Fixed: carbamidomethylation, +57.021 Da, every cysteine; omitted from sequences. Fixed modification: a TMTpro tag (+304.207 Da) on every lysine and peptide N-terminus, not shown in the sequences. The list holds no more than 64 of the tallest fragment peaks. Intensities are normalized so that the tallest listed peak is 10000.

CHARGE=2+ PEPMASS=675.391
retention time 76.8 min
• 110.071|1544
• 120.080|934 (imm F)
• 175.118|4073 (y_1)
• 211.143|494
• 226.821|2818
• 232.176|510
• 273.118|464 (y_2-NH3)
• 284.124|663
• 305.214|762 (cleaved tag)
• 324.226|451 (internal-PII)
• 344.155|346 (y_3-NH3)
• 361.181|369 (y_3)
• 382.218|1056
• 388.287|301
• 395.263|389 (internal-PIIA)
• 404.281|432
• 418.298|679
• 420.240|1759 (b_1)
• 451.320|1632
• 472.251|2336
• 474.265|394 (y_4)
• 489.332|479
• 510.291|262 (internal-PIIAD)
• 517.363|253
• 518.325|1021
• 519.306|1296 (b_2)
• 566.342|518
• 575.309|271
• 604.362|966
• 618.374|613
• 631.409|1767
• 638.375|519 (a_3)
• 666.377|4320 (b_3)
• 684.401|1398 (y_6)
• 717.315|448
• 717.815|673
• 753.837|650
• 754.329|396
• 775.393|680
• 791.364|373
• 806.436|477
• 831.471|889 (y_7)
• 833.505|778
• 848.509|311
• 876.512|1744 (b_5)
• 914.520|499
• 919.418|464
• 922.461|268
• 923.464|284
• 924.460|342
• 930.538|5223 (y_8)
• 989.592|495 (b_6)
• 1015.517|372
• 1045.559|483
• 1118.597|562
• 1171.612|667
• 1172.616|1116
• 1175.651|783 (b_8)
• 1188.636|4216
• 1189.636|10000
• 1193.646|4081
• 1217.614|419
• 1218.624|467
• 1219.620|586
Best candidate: DVFPIIADR
Posterior probability: 99%
Next best: none
Modified residues: only the fixed ones | Molecular formula: C56[13C]7H101N13[15N]2O17 | Theoretical neutral mass: 1348.7675 Da | Intensity explained: 36% | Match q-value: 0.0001 | Order taken from the database: P4-I5, A7-D8

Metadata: Protein digestion was performed with trypsin. Acquisition was done on Orbitrap Fusion Lumos.